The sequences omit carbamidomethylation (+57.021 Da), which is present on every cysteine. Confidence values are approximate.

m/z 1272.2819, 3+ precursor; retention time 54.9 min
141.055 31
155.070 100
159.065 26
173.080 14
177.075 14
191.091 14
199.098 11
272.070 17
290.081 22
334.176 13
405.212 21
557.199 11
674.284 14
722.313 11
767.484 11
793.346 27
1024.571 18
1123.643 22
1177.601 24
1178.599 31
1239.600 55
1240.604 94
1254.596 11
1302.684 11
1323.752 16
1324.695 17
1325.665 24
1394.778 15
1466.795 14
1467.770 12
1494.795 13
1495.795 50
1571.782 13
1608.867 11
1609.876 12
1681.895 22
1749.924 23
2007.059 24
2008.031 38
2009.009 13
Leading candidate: ECIDGVLGGEDYNQNNINQWTASIVEQSLAHLVK - 0.60
Observed mass: 3813.824 Da
Fragment annotation:
y10: 1123.643
b2: 290.081
y15: 1681.895
y9: 1024.571
b2-H2O: 272.070
y12: 1323.752
y13: 1394.778
b6: 674.284
b5-H2O: 557.199
y7: 767.484

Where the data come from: The sample under study is from Bos taurus. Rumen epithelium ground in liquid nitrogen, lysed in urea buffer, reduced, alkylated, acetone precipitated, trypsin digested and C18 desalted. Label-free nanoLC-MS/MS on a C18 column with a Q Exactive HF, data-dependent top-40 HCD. Sample conditions: strain: Holstein; material: rumen epithelium. Digestion protease: trypsin. Which instrument and fragmentation? Q Exactive HF and HCD.